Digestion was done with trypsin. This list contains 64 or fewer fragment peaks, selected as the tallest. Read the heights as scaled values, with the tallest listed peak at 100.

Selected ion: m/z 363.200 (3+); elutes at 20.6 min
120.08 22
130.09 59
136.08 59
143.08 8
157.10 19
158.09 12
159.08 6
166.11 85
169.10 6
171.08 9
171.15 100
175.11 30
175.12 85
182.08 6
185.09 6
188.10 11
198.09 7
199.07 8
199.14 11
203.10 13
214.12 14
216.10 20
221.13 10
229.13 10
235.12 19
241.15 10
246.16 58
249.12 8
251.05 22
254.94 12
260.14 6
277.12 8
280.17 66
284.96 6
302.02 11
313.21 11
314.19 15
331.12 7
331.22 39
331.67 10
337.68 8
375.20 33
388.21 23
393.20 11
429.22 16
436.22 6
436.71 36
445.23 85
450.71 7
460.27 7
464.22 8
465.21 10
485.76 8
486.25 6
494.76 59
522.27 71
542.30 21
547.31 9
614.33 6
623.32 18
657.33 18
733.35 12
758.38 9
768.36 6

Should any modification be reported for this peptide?
Modifications to report: none.

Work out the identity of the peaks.
y1 +R = 175.12 | y2 +R = 331.22 | y2(2+) = 166.11 | y4(2+) +ID = 280.17 | y5(2+) +D = 337.68 | y6(2+) +T = 388.21 | y7(2+) +N = 445.23 | y8(2+) +V = 494.76 | b2 +VV = 199.14 | y1-NH3 = 158.09 | y2-H2O = 313.21 | y2-NH3 = 314.19 | y3-NH3 = 429.22 | y4-NH3 = 542.30 | y5-NH3 = 657.33 | y6-NH3 = 758.38 | y7-H2O(2+) = 436.22 | y7-NH3(2+) = 436.71 | y8-H2O(2+) = 485.76 | y8-NH3(2+) = 486.25 | a2 = 171.15 | internal NT-CO = 188.10 | internal NT-H2O = 198.09 | internal VN = 214.12 | internal NT = 216.10 | internal NTD = 331.12

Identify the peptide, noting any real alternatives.
1) VVNTDIDRR [99%]

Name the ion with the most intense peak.
That peak, m/z 171.15, is a2: the first 2 residues (VV), charge 1+, minus CO.

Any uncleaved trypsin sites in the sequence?
1, located after R8.

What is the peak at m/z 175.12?
The peak at m/z 175.12 is the ion y1, which here means the last residue (R), charge 1+.

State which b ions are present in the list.
b2.